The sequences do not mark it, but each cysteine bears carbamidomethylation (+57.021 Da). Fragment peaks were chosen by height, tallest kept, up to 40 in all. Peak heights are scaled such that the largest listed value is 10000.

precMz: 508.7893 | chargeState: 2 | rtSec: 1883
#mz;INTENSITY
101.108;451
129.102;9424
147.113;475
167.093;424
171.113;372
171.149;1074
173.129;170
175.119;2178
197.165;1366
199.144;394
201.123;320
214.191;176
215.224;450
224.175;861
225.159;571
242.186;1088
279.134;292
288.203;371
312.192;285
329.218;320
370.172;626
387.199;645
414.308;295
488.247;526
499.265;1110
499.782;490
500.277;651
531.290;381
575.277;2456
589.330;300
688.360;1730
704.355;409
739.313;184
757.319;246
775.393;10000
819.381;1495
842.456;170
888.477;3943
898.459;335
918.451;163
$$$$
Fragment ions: 101.108 a1, 173.129 LS-28 internal, 175.119 y1, 201.123 LS internal, 214.191 a2, 224.175 b2-18, 225.159 b2-17, 242.186 b2, 279.134 y5-18^2, 312.192 b3-17, 329.218 b3, 370.172 y3-17, 387.199 y3, 488.247 y4, 499.782 precursor-18^2, 500.277 precursor-17^2, 575.277 y5, 688.360 y6, 775.393 y7, 842.456 b8, 888.477 y8
Sequences that fit:
  KLSISTPDR [0.99]
Formula: C43H77N13O15
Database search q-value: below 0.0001
Protein's organism: Mus musculus
Measured neutral mass: 1015.564 Da

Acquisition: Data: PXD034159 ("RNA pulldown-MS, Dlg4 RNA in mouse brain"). Origin (species): Mus musculus. Experimental condition: material: brain lysate; extract: RNA pulldown eluate (biotin elution). enzyme=trypsin. Analysis was carried out on Q Exactive HF.